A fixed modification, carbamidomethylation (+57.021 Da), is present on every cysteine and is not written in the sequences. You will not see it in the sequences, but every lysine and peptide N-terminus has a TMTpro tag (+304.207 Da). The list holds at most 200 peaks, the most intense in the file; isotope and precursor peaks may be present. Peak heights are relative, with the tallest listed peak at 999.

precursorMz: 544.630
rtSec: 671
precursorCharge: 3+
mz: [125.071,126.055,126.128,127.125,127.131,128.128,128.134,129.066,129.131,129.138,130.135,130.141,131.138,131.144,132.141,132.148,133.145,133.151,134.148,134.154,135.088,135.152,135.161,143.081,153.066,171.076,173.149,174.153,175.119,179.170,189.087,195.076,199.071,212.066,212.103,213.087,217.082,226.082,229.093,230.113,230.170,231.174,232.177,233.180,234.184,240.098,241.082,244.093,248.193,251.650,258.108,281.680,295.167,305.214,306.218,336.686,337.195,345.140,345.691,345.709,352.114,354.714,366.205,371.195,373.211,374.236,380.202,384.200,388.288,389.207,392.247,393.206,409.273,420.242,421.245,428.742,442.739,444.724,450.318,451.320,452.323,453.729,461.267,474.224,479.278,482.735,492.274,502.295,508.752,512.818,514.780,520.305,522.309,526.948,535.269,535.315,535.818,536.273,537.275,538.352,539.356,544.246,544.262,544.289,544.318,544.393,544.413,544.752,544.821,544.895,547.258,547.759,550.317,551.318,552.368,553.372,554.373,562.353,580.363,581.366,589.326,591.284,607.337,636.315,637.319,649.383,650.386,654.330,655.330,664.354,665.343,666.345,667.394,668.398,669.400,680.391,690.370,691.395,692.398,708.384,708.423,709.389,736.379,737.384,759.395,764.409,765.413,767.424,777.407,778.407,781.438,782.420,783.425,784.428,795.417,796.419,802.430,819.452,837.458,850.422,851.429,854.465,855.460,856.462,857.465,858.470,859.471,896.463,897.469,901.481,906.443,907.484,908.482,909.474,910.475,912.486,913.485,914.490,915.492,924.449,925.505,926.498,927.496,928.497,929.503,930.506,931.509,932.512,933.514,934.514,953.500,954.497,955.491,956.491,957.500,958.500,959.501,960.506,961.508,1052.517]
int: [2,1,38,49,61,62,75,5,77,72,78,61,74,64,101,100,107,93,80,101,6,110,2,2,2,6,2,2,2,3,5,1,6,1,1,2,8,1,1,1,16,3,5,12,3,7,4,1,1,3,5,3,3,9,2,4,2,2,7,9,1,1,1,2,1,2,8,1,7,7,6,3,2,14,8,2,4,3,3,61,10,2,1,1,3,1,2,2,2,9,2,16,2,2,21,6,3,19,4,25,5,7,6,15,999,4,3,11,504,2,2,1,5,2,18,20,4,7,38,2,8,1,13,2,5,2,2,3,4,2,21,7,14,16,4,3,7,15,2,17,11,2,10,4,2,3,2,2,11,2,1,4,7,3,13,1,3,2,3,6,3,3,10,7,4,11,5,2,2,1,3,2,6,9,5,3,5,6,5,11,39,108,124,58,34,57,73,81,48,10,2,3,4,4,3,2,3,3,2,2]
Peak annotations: 126.128: reporter; 127.125: reporter; 127.131: reporter; 128.128: reporter; 128.134: reporter; 129.131: reporter; 129.138: reporter; 130.135: reporter; 130.141: reporter; 131.138: reporter; 131.144: reporter; 132.141: reporter; 132.148: reporter; 133.145: reporter; 133.151: reporter; 134.148: reporter; 134.154: reporter; 135.152: reporter; 135.161: reporter; 281.680: y2-H2O++; 305.214: tag ion; 306.218: tag ion isotope; 345.140: int(SEQ); 345.709: y3-H2O++; 354.714: y3++; 392.247: b1+; 451.320: y1+; 452.323: y1+ isotope; 502.295: b2-H2O+; 520.305: b2+; 562.353: y2-H2O+; 580.363: y2+; 581.366: y2+ isotope; 589.326: b3-H2O+; 607.337: b3+; 680.391: a4+; 690.370: b4-H2O+; 691.395: y3-NH3+; 692.398: y3-NH3+ isotope; 708.384: b4+; 708.423: y3+; 709.389: b4+ isotope; 767.424: a5+; 777.407: b5-H2O+; 778.407: b5-H2O+ isotope; 795.417: b5+; 796.419: b5+ isotope; 819.452: y4-H2O+; 837.458: y4+; 906.443: b6-H2O+; 1052.517: b7+
Interpretation: SQSTSEQEK
Confidence: high, 99%
Other possibilities: nothing close
PTMs: only the fixed ones; Calculated mass: 1630.8659 Da; Explained intensity: 38%; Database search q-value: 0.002; From protein: Breakpoint cluster region protein (Bcr, Q6PAJ1); Taxon: Mus musculus

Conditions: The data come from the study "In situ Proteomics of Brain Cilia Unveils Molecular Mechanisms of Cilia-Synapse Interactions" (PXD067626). The sample was sourced from Mus musculus. Protease: trypsin. Dissociation method: HCD.